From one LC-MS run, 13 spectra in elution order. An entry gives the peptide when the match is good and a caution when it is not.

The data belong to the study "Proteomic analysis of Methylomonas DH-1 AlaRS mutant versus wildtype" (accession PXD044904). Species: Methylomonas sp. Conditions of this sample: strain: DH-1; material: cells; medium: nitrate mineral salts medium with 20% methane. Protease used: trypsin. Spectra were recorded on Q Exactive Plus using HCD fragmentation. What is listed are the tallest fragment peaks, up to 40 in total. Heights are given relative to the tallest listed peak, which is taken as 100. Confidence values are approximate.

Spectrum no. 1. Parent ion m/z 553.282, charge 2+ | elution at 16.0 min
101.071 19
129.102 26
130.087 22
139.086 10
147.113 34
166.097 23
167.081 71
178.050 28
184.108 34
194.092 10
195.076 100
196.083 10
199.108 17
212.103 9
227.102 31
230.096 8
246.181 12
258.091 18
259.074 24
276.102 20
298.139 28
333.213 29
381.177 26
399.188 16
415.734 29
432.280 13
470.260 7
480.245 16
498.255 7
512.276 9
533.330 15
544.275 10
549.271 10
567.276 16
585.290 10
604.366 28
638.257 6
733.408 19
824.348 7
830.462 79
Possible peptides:
1) QM(ox)PEATVSVK (confidence 0.99)
Chemical formula: C46H80N12O17S; Matched intensity: 59%; Precursor neutral mass: 1104.549 Da; Specificity: one end was not made by the enzyme
Peak assignments:
- a1, 101.071
- y1-H2O, 129.102
- y1-NH3, 130.087
- y1, 147.113
- PE-CO internal, 199.108
- b2-CH4SO, 212.103
- PE internal, 227.102
- y2, 246.181
- b2-H2O, 258.091
- b2-NH3, 259.074
- b2, 276.102
- PEA internal, 298.139
- y3, 333.213
- PEAT internal, 399.188
- y8 2+, 415.734
- y4, 432.280
- y9-H2O 2+, 480.245
- PEATV internal, 498.255
- y5, 533.330
- p-H2O 2+, 544.275
- PEATVS internal, 585.290
- y6, 604.366
- y7, 733.408
- y8, 830.462

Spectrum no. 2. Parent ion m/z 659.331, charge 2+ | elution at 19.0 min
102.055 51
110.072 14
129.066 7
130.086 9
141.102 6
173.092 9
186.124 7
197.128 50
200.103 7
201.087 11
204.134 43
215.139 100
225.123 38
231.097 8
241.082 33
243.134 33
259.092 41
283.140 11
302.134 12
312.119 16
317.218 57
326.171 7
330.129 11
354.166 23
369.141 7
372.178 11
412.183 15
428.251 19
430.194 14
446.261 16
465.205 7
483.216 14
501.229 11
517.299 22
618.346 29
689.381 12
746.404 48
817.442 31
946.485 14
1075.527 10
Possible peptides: no confident match
Precursor neutral mass: 1316.647 Da

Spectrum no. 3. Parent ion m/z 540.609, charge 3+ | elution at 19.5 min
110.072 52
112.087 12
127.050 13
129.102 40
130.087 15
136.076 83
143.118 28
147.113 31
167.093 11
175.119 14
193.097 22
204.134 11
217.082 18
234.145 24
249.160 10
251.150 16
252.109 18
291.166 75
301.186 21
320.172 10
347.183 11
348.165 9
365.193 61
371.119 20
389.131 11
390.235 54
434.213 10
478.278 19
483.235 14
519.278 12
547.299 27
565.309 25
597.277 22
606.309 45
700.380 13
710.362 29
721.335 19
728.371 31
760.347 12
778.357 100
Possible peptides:
1) INHLSYIGDSEVGSK via the M+1 peak (confidence 0.99)
Chemical formula: C70H111N19O25; Matched intensity: 79%; Precursor neutral mass: 1618.805 Da (M+1 peak)
Peak assignments:
- Imm-H, 110.072
- y1-H2O, 129.102
- y1-NH3, 130.087
- Imm-Y, 136.076
- y1, 147.113
- SE internal, 217.082
- y2, 234.145
- HL internal, 251.150
- NH internal, 252.109
- y3, 291.166
- b3-H2O, 347.183
- b3-NH3, 348.165
- b3, 365.193
- GDSE internal, 389.131
- y4, 390.235
- b4, 478.278
- y5, 519.278
- b5-H2O, 547.299
- b5, 565.309
- y6, 606.309
- a6, 700.380
- b6-H2O, 710.362
- y7, 721.335
- b6, 728.371
- y8-H2O, 760.347
- y8, 778.357

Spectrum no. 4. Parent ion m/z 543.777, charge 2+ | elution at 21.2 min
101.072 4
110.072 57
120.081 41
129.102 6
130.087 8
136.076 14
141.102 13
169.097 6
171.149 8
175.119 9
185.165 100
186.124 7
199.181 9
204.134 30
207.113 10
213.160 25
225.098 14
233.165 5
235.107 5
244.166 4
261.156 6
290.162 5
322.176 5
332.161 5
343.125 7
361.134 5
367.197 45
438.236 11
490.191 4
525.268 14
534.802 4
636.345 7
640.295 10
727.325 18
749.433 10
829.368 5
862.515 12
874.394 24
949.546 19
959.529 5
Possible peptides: none found
Precursor neutral mass: 1085.539 Da

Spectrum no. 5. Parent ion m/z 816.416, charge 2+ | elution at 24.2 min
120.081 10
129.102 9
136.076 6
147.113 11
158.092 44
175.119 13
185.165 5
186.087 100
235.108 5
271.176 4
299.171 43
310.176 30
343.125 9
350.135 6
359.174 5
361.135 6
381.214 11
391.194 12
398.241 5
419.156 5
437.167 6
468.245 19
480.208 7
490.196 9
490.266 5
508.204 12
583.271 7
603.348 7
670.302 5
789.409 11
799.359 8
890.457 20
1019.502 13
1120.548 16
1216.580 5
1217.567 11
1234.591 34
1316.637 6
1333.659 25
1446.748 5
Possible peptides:
1) (cam)-GAIVNTETGELVSER (confidence 0.70)
Precursor neutral mass: 1630.817 Da
Peak assignments:
- a2, 158.092
- y1, 175.119
- b2, 186.087
- a3, 271.176
- b3, 299.171
- y3, 391.194
- b4, 398.241
- y4, 490.266
- y5, 603.348
- y7, 789.409
- y8, 890.457
- y9, 1019.502
- y10, 1120.548
- y11-H2O, 1216.580
- y11-NH3, 1217.567
- y11, 1234.591
- y12-NH3, 1316.637
- y12, 1333.659
- y13, 1446.748

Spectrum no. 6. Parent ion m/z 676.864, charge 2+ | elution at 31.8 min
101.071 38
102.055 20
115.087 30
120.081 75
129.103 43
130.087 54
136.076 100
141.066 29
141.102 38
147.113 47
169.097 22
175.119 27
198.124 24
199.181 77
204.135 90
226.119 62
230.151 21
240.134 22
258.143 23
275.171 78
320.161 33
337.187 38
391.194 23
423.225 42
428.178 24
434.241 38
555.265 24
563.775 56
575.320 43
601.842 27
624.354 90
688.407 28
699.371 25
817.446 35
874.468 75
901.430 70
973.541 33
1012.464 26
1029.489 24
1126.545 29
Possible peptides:
1) LLPQSDYLFEK (confidence 0.90)
Chemical formula: C64H97N13O19; Matched intensity: 47%; Precursor neutral mass: 1351.713 Da
Peak assignments:
- Imm-Q, 101.071
- Imm-E, 102.055
- Imm-F, 120.081
- y1-H2O, 129.103
- y1-NH3, 130.087
- Imm-Y, 136.076
- y1, 147.113
- a2, 199.181
- y2-H2O, 258.143
- y3, 423.225
- PQSD internal, 428.178
- y9-NH3 2+, 555.265
- y9 2+, 563.775
- y5, 699.371
- y7, 901.430
- y8-NH3, 1012.464
- y8, 1029.489
- y9, 1126.545

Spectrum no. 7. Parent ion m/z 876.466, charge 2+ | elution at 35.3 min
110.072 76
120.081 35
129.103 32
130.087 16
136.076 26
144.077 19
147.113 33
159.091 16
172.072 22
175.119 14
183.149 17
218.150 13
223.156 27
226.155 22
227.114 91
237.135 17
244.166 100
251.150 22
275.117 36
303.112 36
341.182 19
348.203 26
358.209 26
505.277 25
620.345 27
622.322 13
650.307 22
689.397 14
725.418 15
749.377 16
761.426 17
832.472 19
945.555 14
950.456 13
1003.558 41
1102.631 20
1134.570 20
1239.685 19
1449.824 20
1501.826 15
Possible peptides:
1) (cam)-NMPIHVSNIAIFNPK (confidence 0.85)
Chemical formula: C79H126N22O21S; Matched intensity: 76%; Precursor neutral mass: 1750.917 Da
Peak assignments:
- Imm-H, 110.072
- Imm-F, 120.081
- y1-H2O, 129.103
- y1-NH3, 130.087
- a1, 144.077
- y1, 147.113
- b1, 172.072
- IH-CO internal, 223.156
- y2-H2O, 226.155
- HV internal, 237.135
- y2, 244.166
- IH internal, 251.150
- a2, 275.117
- b2, 303.112
- y3-NH3, 341.182
- PIH internal, 348.203
- y3, 358.209
- y4, 505.277
- y11 2+, 620.345
- b5, 650.307
- y6, 689.397
- y13 2+, 725.418
- b6, 749.377
- b8, 950.456
- y9, 1003.558
- y10, 1102.631
- b10, 1134.570
- y11, 1239.685
- y13, 1449.824

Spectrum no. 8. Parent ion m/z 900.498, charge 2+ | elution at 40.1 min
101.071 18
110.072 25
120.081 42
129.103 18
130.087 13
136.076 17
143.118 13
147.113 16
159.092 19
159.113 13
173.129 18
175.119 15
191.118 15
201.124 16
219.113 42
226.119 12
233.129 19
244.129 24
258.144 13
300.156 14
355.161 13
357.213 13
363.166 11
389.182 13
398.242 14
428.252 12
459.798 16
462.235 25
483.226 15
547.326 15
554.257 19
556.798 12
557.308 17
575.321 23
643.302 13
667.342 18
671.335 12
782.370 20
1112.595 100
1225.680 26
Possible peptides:
1) FAISGVLPQEQAIDAIK (confidence 0.90)
Chemical formula: C82H134N20O25; Matched intensity: 67%; Precursor neutral mass: 1798.981 Da; Specificity: one end was not made by the enzyme
Peak assignments:
- Imm-Q, 101.071
- Imm-F, 120.081
- y1-H2O, 129.103
- y1-NH3, 130.087
- y1, 147.113
- IS-CO internal, 173.129
- a2, 191.118
- IS internal, 201.124
- b2, 219.113
- PQ internal, 226.119
- SGV internal, 244.129
- ISG internal, 258.144
- AID internal, 300.156
- PQE internal, 355.161
- ISGV internal, 357.213
- y4-H2O, 428.252
- a6, 547.326
- PQEQA internal, 554.257
- y10 2+, 556.798
- b6-H2O, 557.308
- b6, 575.321
- PQEQAI internal, 667.342
- y10, 1112.595
- y11, 1225.680

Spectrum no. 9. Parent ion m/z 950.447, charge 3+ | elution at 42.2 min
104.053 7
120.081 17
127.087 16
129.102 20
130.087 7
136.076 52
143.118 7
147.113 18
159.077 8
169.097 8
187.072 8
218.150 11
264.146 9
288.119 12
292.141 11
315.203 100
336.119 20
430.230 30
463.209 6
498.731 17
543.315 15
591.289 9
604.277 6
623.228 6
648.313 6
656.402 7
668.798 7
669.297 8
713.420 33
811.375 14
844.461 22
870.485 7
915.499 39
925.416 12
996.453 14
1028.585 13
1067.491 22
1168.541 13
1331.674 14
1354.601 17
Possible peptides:
1) KGSGNFGYNAATGEYGDMIAMGILDPAK via the M+1 peak (confidence 0.99)
Chemical formula: C124H190N32O41S2; Matched intensity: 92%; Precursor neutral mass: 2848.319 Da (M+1 peak)
Peak assignments:
- Imm-M, 104.053
- Imm-F, 120.081
- y1-H2O, 129.102
- y1-NH3, 130.087
- Imm-Y, 136.076
- y1, 147.113
- TG internal, 159.077
- b2-NH3, 169.097
- GE internal, 187.072
- y2, 218.150
- TGE internal, 288.119
- y3, 315.203
- YGD internal, 336.119
- y4, 430.230
- b9 2+, 463.209
- b10 2+, 498.731
- y5, 543.315
- b6, 591.289
- b13-H2O 2+, 604.277
- b7, 648.313
- y6, 656.402
- b14-H2O 2+, 668.798
- b14-NH3 2+, 669.297
- y7, 713.420
- b8, 811.375
- y8, 844.461
- y9, 915.499
- b9, 925.416
- b10, 996.453
- y10, 1028.585
- b11, 1067.491
- b12, 1168.541
- y13, 1331.674
- b14, 1354.601

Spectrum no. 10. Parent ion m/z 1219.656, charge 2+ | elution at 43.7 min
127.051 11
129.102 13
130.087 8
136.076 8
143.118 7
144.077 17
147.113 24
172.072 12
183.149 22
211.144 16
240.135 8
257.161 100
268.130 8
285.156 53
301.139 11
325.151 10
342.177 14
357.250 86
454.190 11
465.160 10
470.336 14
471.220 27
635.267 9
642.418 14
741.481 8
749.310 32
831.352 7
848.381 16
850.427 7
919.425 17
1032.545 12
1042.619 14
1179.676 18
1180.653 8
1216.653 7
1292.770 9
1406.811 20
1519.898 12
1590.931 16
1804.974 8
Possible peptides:
1) (cam)-NIGEYDVAINLHSDVVATLPIK (confidence 0.85)
Chemical formula: C109H176N28O35; Matched intensity: 88%; Precursor neutral mass: 2437.297 Da
Peak assignments:
- y1-H2O, 129.102
- y1-NH3, 130.087
- Imm-Y, 136.076
- a1, 144.077
- y1, 147.113
- b1, 172.072
- LP-CO internal, 183.149
- LP internal, 211.144
- a2, 257.161
- b2-NH3, 268.130
- b2, 285.156
- b3-NH3, 325.151
- b3, 342.177
- y3, 357.250
- b4-NH3, 454.190
- GEYD internal, 465.160
- y4, 470.336
- b4, 471.220
- y6, 642.418
- y7, 741.481
- b6, 749.310
- b7-NH3, 831.352
- b7, 848.381
- b8, 919.425
- y10, 1042.619
- y11, 1179.676
- y12, 1292.770
- y13, 1406.811
- y14, 1519.898
- y15, 1590.931

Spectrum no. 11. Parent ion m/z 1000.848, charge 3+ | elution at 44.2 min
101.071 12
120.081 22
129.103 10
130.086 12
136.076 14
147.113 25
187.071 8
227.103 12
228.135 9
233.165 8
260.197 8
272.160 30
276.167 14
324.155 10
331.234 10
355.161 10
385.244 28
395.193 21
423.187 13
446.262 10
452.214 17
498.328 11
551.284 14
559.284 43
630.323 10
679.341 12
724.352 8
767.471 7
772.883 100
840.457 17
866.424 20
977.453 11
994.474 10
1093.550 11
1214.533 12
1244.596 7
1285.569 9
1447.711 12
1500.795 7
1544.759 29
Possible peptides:
1) TGILITSVN(deam)LQDAQPPEQVQGSFEDAIK via the M+1 peak (confidence 0.35)
2) TGILITSVNLQDAQPPEQVQGSFEDAIK via the M+2 peak (confidence 0.30)
3) TGILITSVNLQ(deam)DAQPPEQVQGSFEDAIK via the M+1 peak (confidence 0.10)
4) TGILITSVNLQDAQ(deam)PPEQVQGSFEDAIK via the M+1 peak (confidence 0.10)
Either deamidation, or the instrument picked a heavier isotope.
Precursor neutral mass: 2999.522 Da (M+1 peak)
Peak assignments (top candidate):
- Imm-Q, 101.071
- Imm-F, 120.081
- y1-H2O, 129.103
- y1-NH3, 130.086
- y1, 147.113
- DA internal, 187.071
- PE internal, 227.103
- QV internal, 228.135
- y2, 260.197
- b3, 272.160
- PPE internal, 324.155
- y3, 331.234
- PEQ internal, 355.161
- b4, 385.244
- y4, 446.262
- QPPE internal, 452.214
- b5, 498.328
- PPEQV internal, 551.284
- PPEQVQ internal, 679.341
- y13 2+, 724.352
- b8-H2O, 767.471
- y14 2+, 772.883
- y8, 866.424
- y9-NH3, 977.453
- y10, 1093.550
- y13, 1447.711
- y14, 1544.759

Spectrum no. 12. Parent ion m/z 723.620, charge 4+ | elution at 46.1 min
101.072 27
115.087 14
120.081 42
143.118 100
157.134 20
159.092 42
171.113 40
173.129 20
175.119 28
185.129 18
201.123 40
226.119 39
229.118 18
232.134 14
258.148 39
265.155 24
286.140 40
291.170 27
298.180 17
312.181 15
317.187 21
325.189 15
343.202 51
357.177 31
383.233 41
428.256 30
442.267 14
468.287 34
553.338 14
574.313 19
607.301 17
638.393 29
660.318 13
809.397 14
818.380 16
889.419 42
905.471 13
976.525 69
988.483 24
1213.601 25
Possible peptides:
1) GLDIDQLPHVVNFDLPQVAEDYVHR via the M+2 peak (confidence 0.90)
Chemical formula: C130H197N35O40; Matched intensity: 45%; Precursor neutral mass: 2890.451 Da (M+2 peak)
Peak assignments:
- Imm-Q, 101.072
- Imm-F, 120.081
- a2, 143.118
- b2, 171.113
- y1, 175.119
- a3, 258.148
- b3, 286.140
- y2, 312.181
- PQV internal, 325.189
- IDQ internal, 357.177
- y4, 574.313
- y10 2+, 607.301
- y6, 818.380
- y7, 889.419
- y8, 988.483
- y10, 1213.601

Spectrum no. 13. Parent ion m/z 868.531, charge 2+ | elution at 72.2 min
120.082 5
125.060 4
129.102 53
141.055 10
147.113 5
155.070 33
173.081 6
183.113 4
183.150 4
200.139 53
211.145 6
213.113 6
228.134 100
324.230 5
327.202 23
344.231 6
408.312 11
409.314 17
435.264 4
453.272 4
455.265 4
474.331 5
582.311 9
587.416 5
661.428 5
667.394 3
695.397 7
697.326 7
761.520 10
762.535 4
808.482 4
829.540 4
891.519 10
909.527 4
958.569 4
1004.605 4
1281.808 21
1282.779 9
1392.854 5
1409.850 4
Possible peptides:
1) (cam)-VAVQPLLEELLTLLK (confidence 0.70)
Precursor neutral mass: 1735.047 Da
Peak assignments:
- a1, 129.102
- y1, 147.113
- PL-CO internal, 183.150
- a2, 200.139
- PL internal, 211.145
- b2, 228.134
- PLL internal, 324.230
- b3, 327.202
- PLLE internal, 453.272
- b4, 455.265
- y4, 474.331
- PLLEE internal, 582.311
- y5, 587.416
- PLLEEL internal, 695.397
- y7, 829.540
- y8, 958.569
- y11, 1281.808
- y12-NH3, 1392.854
- y12, 1409.850